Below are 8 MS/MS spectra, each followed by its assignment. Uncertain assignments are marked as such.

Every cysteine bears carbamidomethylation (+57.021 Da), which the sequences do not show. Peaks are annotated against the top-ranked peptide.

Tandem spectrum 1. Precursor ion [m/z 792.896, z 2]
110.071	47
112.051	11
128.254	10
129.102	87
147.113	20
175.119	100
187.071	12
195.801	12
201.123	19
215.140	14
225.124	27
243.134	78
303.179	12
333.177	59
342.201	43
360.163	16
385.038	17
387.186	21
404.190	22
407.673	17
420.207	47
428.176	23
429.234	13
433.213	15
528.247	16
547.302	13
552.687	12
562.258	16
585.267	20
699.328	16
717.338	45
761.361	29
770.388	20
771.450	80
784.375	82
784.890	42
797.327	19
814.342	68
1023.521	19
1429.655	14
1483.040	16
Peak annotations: 175.12 y1 +R, 303.18 y2 +Q, 771.45 y6, 1023.52 y8 +HD, 433.21 b3 +RFE, 562.26 b4 +E, 699.33 b5 +H, 814.34 b6 +D, 407.67 b6++, 528.25 b8++ +IQ, 585.27 b9++ +N, 797.33 b6-NH3, 784.38 parent-NH3++, 110.07 H immonium
Interpretation: RFEEHDIQNLQR, 99%

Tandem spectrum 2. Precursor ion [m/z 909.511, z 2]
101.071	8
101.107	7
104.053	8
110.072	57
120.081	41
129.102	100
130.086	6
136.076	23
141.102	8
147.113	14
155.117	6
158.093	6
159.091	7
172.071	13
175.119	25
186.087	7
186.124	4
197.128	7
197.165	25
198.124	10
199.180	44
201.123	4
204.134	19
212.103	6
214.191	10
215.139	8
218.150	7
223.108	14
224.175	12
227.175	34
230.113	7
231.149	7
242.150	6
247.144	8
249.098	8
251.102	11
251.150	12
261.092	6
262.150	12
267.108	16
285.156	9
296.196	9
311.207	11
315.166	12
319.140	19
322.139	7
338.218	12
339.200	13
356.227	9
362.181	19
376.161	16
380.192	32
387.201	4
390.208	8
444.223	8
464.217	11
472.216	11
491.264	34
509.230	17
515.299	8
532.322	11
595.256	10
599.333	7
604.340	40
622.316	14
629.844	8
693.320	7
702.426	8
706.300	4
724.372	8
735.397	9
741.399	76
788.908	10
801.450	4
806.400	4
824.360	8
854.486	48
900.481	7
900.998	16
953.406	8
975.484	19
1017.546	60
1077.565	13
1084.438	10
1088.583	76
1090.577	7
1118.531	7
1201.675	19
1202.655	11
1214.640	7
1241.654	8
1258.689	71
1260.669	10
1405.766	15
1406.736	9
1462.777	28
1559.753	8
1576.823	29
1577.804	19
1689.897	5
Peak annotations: 175.12 y1 +R, 262.15 y2 +S, 390.21 y3 +Q, 491.26 y4 +T, 604.34 y5 +L, 741.40 y6 +H, 854.49 y7 +L, 1017.55 y8 +Y, 1088.58 y9 +A, 1201.68 y10 +L, 1258.69 y11 +G, 629.84 y11++, 1405.77 y12 +F, 1462.78 y13 +G, 1576.82 y14 +N, 788.91 y14++, 1689.90 y15 +I, 356.23 b3 +KIN, 801.45 b8, 158.09 y1-NH3, 724.37 y6-NH3, 1241.65 y11-NH3, 224.18 b2-H2O, 338.22 b3-H2O, 339.20 b3-NH3, 599.33 b6-H2O, 101.11 a1, 214.19 a2, 901.00 parent-NH3++, 172.07 NG internal, 197.13 LT-H2O internal, 212.10 TQ-H2O internal, 215.14 LT internal, 230.11 TQ internal, 242.15 GLA internal, 251.15 LH internal, 285.16 ING internal, 319.14 NGF internal, 376.16 NGFG internal, 101.07 Q immonium, 110.07 H immonium, 120.08 F immonium, 136.08 Y immonium
Interpretation: KINGFGLAYLHLTQSR, 90%

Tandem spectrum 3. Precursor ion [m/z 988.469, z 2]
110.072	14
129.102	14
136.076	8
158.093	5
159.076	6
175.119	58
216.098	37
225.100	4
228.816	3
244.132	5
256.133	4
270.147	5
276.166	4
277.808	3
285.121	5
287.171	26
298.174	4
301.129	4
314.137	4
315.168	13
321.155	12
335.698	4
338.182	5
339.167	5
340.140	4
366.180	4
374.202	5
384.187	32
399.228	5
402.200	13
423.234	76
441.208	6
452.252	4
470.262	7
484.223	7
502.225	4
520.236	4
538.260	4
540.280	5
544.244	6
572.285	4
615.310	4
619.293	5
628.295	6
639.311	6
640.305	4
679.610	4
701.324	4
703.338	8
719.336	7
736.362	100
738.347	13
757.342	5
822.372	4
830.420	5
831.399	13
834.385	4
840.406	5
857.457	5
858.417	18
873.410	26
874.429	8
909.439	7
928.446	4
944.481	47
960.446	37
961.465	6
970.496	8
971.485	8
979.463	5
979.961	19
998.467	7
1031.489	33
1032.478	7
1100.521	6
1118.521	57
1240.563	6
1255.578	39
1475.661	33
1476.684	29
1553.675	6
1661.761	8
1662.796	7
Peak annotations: 175.12 y1 +R, 276.17 y2 +T, 423.23 y3 +F, 538.26 y4 +D, 639.31 y5 +T, 736.36 y6 +P, 873.41 y7 +H, 960.45 y8 +S, 1031.49 y9 +A, 1118.52 y10 +S, 1255.58 y11 +H, 628.30 y11++, 1475.66 y13 +GY, 738.35 y13++, 1661.76 y15 +SV, 831.40 y15++, 909.44 y17++ +GV, 159.08 b2 +TG, 216.10 b3 +G, 315.17 b4 +V, 402.20 b5 +S, 858.42 b9, 1240.56 b13, 1553.68 b16 +PTD, 158.09 y1-NH3, 719.34 y6-NH3, 1100.52 y10-H2O, 619.29 y11-H2O++, 822.37 y15-H2O++, 384.19 b5-H2O, 540.28 b7-H2O, 703.34 b8-H2O, 840.41 b9-H2O, 998.47 b11-H2O, 287.17 a4, 374.20 a5, 830.42 a9, 979.46 parent-H2O++, 979.96 parent-NH3++, 225.10 HS internal, 301.13 YH internal, 314.14 PTD internal, 110.07 H immonium, 136.08 Y immonium
Interpretation: TGGVSVGYHSASHPTDFTR, 99%

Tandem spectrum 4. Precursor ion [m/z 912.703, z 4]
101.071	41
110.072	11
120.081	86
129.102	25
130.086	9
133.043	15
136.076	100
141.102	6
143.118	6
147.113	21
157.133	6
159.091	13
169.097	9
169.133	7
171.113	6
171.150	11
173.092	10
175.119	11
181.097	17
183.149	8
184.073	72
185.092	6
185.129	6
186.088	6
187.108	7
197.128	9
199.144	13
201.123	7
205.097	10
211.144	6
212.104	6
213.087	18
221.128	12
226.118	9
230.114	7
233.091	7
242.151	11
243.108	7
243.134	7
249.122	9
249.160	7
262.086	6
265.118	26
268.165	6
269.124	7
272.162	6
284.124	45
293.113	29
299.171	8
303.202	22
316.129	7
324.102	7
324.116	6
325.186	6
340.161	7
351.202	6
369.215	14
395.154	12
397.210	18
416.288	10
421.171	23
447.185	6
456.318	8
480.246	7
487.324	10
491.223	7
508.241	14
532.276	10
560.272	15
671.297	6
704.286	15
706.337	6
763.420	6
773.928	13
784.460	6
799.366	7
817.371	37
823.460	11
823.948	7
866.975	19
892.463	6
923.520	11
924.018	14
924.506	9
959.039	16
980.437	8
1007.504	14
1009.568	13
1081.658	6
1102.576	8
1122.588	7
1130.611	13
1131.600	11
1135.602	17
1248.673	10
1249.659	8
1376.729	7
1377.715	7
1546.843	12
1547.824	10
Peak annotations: 147.11 y1 +K, 303.20 y3 +GV, 416.29 y4 +L, 487.32 y5 +A, 1007.50 y9, 1135.60 y10 +K, 1248.67 y11 +L, 1376.73 y12 +Q, 1546.84 y14 +GI, 773.93 y14++, 823.46 y15++ +V, 866.98 y16++ +S, 923.52 y17++ +L, 959.04 y18++ +A, 1009.57 y19++ +T, 1130.61 y22++ +GGQ, 293.11 b2 +YE, 421.17 b3 +Q, 704.29 b6 +PDA, 817.37 b7 +I, 980.44 b8 +Y, 129.10 y1-H2O, 130.09 y1-NH3, 799.37 b7-H2O, 265.12 a2, 143.12 GI-CO internal, 157.13 AI-CO internal, 169.10 SV-H2O internal, 171.11 GI internal, 173.09 TA internal, 185.09 PD-CO internal, 185.13 AI internal, 186.09 GQ internal, 187.11 SV internal, 201.12 LS internal, 205.10 FG internal, 212.10 QT-H2O internal, 213.09 PD internal, 221.13 TF-CO internal, 226.12 QP internal, 230.11 QT internal, 242.15 IQ internal, 243.11 GGQ internal, 249.12 TF internal, 262.09 CT internal, 272.16 ALS internal, 284.12 PDA internal, 299.17 GIQ internal, 324.10 YC internal, 397.21 PDAI internal, 560.27 PDAIY internal, 101.07 Q immonium, 120.08 F immonium, 133.04 C(cam) immonium, 136.08 Y immonium, 924.02 y17++ iso1
Interpretation: YEQPDAIYCTFGGQTALSVGIQLKDEFEALGVK, 99%

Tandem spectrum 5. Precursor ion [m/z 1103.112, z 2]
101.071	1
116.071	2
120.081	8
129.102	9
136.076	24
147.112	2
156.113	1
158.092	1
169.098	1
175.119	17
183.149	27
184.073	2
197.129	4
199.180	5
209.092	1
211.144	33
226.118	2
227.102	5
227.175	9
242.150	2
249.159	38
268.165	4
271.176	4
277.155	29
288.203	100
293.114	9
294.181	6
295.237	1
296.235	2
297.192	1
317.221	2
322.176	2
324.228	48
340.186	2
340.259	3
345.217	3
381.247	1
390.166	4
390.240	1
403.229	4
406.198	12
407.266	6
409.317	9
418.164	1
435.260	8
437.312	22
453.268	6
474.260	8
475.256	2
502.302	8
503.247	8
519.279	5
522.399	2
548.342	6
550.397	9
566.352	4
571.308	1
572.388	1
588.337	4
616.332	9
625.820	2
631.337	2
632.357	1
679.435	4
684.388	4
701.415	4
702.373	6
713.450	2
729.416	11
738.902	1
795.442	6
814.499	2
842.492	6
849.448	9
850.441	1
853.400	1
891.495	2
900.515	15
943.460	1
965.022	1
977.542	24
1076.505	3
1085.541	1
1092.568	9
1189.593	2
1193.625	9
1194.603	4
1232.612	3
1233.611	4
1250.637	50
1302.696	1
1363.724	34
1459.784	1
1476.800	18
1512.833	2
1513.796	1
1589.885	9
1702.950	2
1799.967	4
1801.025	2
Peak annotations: 175.12 y1 +R, 288.20 y2 +I, 403.23 y3 +D, 502.30 y4 +V, 631.34 y5 +E, 702.37 y6 +A, 849.45 y7 +F, 977.54 y8 +K, 1092.57 y9 +D, 1193.63 y10 +T, 1250.64 y11 +G, 625.82 y11++, 1363.72 y12 +L, 1476.80 y13 +L, 738.90 y13++, 1589.89 y14 +L, 795.44 y14++, 1702.95 y15 +I, 900.52 y16++ +P, 965.02 y17++ +E, 277.16 b2 +LY, 406.20 b3 +E, 503.25 b4 +P, 616.33 b5 +I, 729.42 b6 +L, 842.49 b7 +L, 158.09 y1-NH3, 271.18 y2-NH3, 1232.61 y11-H2O, 1233.61 y11-NH3, 1459.78 y13-NH3, 891.50 y16-H2O++, 249.16 a2, 475.26 a4, 588.34 a5, 183.15 PI-CO internal, 199.18 IL-CO internal, 209.09 EP-H2O internal, 211.14 PI internal, 227.10 EP internal, 227.18 IL internal, 293.11 YE internal, 322.18 EPI-H2O internal, 324.23 PIL internal, 340.19 EPI internal, 340.26 ILL internal, 390.17 YEP internal, 437.31 PILL internal, 453.27 EPIL internal, 550.40 PILLL internal, 120.08 F immonium, 136.08 Y immonium
Interpretation: LYEPILLLGTDKFAEVDIR, 99%

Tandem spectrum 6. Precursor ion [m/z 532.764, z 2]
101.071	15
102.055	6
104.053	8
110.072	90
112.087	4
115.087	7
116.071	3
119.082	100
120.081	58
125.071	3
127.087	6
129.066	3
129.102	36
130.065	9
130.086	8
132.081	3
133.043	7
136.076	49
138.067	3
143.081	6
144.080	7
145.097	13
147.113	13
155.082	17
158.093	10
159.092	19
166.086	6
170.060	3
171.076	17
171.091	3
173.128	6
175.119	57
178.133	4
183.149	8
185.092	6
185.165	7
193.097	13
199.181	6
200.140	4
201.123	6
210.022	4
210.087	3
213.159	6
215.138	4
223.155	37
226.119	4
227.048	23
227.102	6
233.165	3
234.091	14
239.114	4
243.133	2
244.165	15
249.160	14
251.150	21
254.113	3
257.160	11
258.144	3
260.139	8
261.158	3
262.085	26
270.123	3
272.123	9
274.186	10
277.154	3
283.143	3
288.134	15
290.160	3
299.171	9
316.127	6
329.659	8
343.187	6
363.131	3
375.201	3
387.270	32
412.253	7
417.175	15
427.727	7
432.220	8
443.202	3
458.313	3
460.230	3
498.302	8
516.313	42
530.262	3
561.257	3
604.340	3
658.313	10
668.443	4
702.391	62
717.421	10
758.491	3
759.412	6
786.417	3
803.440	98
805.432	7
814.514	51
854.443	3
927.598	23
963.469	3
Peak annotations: 175.12 y1 +R, 274.19 y2 +V, 387.27 y3 +L, 516.31 y4 +E, 702.39 y5 +W, 803.44 y6 +T, 963.47 y7 +C, 262.09 b2 +TC, 363.13 b3 +T, 158.09 y1-NH3, 257.16 y2-NH3, 498.30 y4-H2O, 343.19 y5-NH3++, 786.42 y6-NH3, 234.09 a2, 417.18 TWE internal, 530.26 TWEL internal, 102.06 E immonium, 112.09 R-NH3 immonium, 133.04 C(cam) immonium, 159.09 W immonium
Interpretation: TCTWELVR, 99%

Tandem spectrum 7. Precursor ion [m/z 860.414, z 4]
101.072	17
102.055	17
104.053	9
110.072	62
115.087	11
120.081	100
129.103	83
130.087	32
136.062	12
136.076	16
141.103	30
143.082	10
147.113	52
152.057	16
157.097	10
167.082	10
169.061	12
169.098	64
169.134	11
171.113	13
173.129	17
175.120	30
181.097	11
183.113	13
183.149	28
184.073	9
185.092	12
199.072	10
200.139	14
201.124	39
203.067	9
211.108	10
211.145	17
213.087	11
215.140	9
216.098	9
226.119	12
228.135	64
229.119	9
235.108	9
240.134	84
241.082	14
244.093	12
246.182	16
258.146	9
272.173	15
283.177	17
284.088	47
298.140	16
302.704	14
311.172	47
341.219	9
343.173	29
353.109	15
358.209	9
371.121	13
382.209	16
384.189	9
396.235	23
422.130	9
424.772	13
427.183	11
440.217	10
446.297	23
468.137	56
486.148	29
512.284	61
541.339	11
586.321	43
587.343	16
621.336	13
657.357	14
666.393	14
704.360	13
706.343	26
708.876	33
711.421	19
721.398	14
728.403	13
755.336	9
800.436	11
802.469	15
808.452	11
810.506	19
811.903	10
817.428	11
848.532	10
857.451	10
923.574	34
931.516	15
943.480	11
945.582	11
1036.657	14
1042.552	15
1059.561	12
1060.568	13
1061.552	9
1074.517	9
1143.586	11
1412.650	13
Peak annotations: 147.11 y1 +K, 358.21 y4 +PGG, 512.28 y6 +PG, 711.42 y8 +AK, 923.57 y10 +LV, 1036.66 y11 +L, 666.39 y14++ +ASH, 808.45 y25+++, 169.06 b2 +(pyro)-QG, 284.09 b3 +D, 371.12 b4 +S, 486.15 b5 +D, 129.10 y1-H2O, 130.09 y1-NH3, 353.11 b4-H2O, 468.14 b5-H2O, 240.13 VAS-H2O internal, 258.15 VAS internal, 283.18 KPG internal, 101.07 Q immonium, 110.07 H immonium, 120.08 F immonium
Interpretation: (pyro)-QGDSDFDTS(ph)PNASRPTTPAVASHLLVAKPGPGGK, 55% / (pyro)-QGDSDFDTSPNASRPTT(ph)PAVASHLLVAKPGPGGK, 15% / (pyro)-QGDSDFDT(ph)SPNASRPTTPAVASHLLVAKPGPGGK, 10% / (pyro)-QGDSDFDTSPNAS(ph)RPTTPAVASHLLVAKPGPGGK, 5% / something unlisted, 15%
The doubt is over which residue is modified.

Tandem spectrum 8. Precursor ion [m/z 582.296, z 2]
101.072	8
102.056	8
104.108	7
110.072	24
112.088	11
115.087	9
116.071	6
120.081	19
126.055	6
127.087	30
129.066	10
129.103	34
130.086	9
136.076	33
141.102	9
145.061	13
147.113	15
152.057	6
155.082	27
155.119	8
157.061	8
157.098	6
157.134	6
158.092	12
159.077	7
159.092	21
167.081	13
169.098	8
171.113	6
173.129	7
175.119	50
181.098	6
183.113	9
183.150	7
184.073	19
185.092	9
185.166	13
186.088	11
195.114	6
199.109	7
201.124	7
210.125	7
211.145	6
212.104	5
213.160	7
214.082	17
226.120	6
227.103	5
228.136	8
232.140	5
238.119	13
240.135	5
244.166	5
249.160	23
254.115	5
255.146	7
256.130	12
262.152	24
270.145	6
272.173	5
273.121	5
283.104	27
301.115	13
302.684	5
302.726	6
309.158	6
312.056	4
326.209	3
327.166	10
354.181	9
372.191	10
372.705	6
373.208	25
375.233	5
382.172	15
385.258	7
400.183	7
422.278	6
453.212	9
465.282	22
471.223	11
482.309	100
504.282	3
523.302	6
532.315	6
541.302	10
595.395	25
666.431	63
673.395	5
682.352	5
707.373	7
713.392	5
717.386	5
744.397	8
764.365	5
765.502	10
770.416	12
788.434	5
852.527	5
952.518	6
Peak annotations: 175.12 y1 +R, 385.26 y3 +PL, 482.31 y4 +P, 595.40 y5 +L, 666.43 y6 +A, 765.50 y7 +V, 852.53 y8 +S, 145.06 b2 +SG, 312.06 b3 +S(ph), 158.09 y1-NH3, 465.28 y4-NH3, 214.08 b3-H3PO4, 301.12 b4-H3PO4, 400.18 b5-H3PO4, 471.22 b6-H3PO4, 112.09 R-NH3 immonium
Interpretation: SGS(ph)SVALPPLR, 90%

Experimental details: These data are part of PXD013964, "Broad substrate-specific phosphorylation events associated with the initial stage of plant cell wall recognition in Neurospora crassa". The sample under study is from Neurospora crassa. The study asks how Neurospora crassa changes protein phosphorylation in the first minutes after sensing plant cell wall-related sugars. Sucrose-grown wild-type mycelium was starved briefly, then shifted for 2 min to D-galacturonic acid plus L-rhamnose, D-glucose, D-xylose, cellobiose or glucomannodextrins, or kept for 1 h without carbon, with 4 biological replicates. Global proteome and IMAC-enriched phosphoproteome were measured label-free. Protein cleavage by trypsin. Source instrument: Q Exactive.